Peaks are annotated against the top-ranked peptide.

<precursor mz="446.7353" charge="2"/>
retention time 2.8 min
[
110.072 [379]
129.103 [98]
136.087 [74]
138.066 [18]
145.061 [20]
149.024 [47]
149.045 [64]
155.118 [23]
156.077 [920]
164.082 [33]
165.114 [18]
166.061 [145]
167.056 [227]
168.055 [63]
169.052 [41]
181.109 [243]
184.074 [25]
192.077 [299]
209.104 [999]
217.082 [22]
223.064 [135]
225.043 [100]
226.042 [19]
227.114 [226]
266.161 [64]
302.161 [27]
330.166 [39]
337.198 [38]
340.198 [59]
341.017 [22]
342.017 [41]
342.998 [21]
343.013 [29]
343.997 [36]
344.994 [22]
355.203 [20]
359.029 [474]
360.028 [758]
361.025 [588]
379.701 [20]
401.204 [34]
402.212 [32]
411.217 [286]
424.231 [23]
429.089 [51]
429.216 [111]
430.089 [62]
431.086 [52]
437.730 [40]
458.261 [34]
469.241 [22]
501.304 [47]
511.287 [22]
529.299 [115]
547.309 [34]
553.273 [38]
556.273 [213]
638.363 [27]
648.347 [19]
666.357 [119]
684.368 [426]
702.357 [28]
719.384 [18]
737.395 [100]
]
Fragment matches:
156.08	y1 +H
227.11	y2 +A
340.20	y3 +I
469.24	y4 +E
556.27	y5 +S
684.37	y6 +K
411.22	y7++ +H
209.10	b2 +AH
337.20	b3 +K
424.23	b4 +S
553.27	b5 +E
666.36	b6 +I
737.40	b7 +A
138.07	y1-H2O
402.21	y7-H2O++
648.35	b6-H2O
719.38	b7-H2O
181.11	a2
638.36	a6
437.73	p-H2O++
217.08	internal SE
266.16	internal HK
330.17	internal SEI
401.20	internal SEIA
458.26	internal KSEI
110.07	imm(H)
Top hit: AHKSEIAH (confidence 0.99)
PTMs: none
Calculated monoisotopic mass: 891.4563 Da
Cleavages seen: 7 of 7
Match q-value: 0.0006
Protein: Albumin (Alb, P07724)
Organism: Mus musculus

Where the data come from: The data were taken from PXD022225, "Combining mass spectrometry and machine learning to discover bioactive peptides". Source species: Mus musculus. The samples were not digested with a protease. These are HCD spectra.